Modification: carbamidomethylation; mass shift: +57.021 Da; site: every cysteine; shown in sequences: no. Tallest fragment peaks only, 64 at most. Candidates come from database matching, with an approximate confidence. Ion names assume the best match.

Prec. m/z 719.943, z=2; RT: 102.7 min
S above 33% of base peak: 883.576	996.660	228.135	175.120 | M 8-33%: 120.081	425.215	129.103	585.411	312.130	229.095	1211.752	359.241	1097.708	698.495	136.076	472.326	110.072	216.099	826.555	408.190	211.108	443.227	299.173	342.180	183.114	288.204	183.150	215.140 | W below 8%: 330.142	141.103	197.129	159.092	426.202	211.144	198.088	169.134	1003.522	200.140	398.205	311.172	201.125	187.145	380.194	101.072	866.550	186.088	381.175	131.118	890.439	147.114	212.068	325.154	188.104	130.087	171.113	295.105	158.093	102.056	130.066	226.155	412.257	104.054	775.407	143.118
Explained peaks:
101.07	Imm-Q
143.12	internal IG-CO
158.09	y1-NH3
171.11	internal IG
175.12	y1
186.09	internal GQ
187.15	internal TI-CO
188.10	internal NT-CO
197.13	internal TI-H2O
198.09	internal NT-H2O
200.14	a2
211.11	b2-NH3
215.14	internal TI
216.10	internal NT
228.14	b2
229.10	internal NN
288.20	y2
299.17	internal IGQ
312.13	internal NNT-H2O
325.15	b3-NH3
330.14	internal NNT
342.18	b3
359.24	y3
412.26	internal IGQI
425.22	b4-H2O
426.20	b4-NH3
443.23	b4
472.33	y4
585.41	y5
698.50	y6
826.56	y7
866.55	y8-NH3
883.58	y8
996.66	y9
1097.71	y10
1211.75	y11
Possible peptides:
1. INNTIGQILLALR, probability 90%
2. INNTIGQILLAIR, probability 10%
Mass alone cannot separate the I and L versions.
PTMs: none
Formula: C64H115N19O18
Matched intensity: 71%
Cleavages seen: 11 of 12
Stretches of unproven order: I1-N2

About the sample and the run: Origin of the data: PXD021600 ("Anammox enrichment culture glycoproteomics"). Species in the dataset: Candidatus Kuenenia stuttgartensis and Candidatus Brocadia sapporoensis. Recorded for this sample: material: enrichment culture biomass. Digestion was done with trypsin. Spectra from Q Exactive, fragmentation method HCD.